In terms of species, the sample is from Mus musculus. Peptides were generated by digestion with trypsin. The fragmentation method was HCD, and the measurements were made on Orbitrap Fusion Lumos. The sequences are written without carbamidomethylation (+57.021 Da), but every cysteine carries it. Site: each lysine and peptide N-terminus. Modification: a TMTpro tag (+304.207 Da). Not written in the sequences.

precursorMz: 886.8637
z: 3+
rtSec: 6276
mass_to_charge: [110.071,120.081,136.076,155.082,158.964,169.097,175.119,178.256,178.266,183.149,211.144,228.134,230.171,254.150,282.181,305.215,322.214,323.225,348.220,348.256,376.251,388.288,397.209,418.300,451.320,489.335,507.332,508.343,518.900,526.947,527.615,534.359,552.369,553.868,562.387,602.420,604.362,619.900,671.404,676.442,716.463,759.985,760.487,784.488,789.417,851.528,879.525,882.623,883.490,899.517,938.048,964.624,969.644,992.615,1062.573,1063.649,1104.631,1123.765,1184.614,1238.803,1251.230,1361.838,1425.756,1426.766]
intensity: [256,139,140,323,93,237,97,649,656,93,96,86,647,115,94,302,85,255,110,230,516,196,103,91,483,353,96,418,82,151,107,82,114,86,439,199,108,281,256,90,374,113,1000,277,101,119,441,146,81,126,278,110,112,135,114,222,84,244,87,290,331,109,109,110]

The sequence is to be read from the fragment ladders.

Precursor record: m/z 886.8637 | charge 3+ | neutral mass 2657.569 Da.

For the y series, read from the C-terminus and start from water plus a proton (19.018):
y1 451.320: +432.302 = K(+304.21)
y2 508.343: +57.023 = G
y3 671.404: +163.061 = Y
y4 784.488: +113.084 = L/I
y5 899.517: +115.029 = D
y6 1062.573: +163.056 = Y
Whole peptide (MH+) minus the last y ion: 1596.00 = a stretch of undetermined residues

We read the b series from the N-terminus, starting from a proton (1.007):
b1 376.251: +375.244 = A with the terminal +304.21
b2 489.335: +113.084 = L/I
b3 602.420: +113.085 = L/I
b4 716.463: +114.043 = N
b5 879.525: +163.062 = Y
b6 992.615: +113.090 = L/I
b7 1063.649: +71.034 = A

Given the precursor mass, the b ion at 1063.649 and the y ion at 1062.573 break bonds that are 533.36 apart: a gap that fits K(+304.21) + T (order open)

Putting the steps together: ALLNYLA{533.36}YDLYGK. This is not a full sequence. L stands for leucine or isoleucine, which have the same mass.

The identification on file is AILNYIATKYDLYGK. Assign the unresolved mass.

The gap of 533.36 is TK[TMTpro], calculated 533.350.
The whole peptide comes to 2657.561 Da, against 2657.569 measured.

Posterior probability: 99%
Peak annotations: 136.076 (Y immonium); 305.215 (intact tag); 348.256 (a1); 376.251 (b1); 451.320 (y1); 489.335 (b2); 508.343 (y2); 602.420 (b3); 671.404 (y3); 716.463 (b4); 784.488 (y4); 851.528 (a5); 879.525 (b5); 899.517 (y5); 938.048 (b11(2+)); 992.615 (b6); 1062.573 (y6); 1063.649 (b7); 1104.631 (b14(2+))